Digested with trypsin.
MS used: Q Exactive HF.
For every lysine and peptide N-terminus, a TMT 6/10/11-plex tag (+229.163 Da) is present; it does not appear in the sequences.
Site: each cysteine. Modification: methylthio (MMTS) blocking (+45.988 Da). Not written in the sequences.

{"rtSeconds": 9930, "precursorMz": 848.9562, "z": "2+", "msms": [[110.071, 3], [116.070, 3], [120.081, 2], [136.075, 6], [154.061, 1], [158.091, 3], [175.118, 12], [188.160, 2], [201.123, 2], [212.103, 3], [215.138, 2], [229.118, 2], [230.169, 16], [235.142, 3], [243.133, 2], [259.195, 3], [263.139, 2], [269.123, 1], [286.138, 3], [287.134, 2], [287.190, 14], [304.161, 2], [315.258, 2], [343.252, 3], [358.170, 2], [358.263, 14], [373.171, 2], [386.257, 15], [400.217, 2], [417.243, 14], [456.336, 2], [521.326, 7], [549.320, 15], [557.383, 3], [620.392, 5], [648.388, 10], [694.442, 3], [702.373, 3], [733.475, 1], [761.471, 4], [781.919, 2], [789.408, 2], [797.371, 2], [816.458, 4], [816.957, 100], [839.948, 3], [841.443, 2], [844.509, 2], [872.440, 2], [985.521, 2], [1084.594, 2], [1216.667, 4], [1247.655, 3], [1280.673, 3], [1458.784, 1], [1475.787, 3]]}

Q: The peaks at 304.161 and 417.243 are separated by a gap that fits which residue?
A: With a residue mass of 113.084, leucine or isoleucine (L/I) matches the gap of 113.082.

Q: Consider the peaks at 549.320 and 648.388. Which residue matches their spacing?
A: The match is valine (V): gap 99.068, residue mass 99.068.

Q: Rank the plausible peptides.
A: GVYVLM[+15.9949]SGLDLER
Match confidence: 0.99

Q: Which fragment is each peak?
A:
136.08 → imm(Y)
158.09 → y1-NH3
175.12 → y1
201.12 → internal-LD-CO
215.14 → internal-LE-CO
229.12 → internal-LD
230.17 → intact tag
235.14 → internal-VY-CO
243.13 → internal-LE
259.20 → a1
263.14 → internal-VY
286.14 → internal-GLD
287.13 → y2-NH3
287.19 → b1
304.16 → y2
358.26 → a2
373.17 → internal-SGLD
386.26 → b2
400.22 → y3-NH3
417.24 → y3
521.33 → a3
549.32 → b3
620.39 → a4
648.39 → b4
702.37 → y6
733.48 → a5
761.47 → b5
789.41 → y7
816.96 → precursor-CH4SO^2+
839.95 → precursor-H2O^2+
844.51 → b6-CH4SO
872.44 → y8-CH4SO
985.52 → y9-CH4SO
1084.59 → y10-CH4SO
1216.67 → b10-CH4SO
1247.66 → y11-CH4SO
1280.67 → b10

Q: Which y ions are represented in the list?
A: y1, y2, y3, y6 and y7.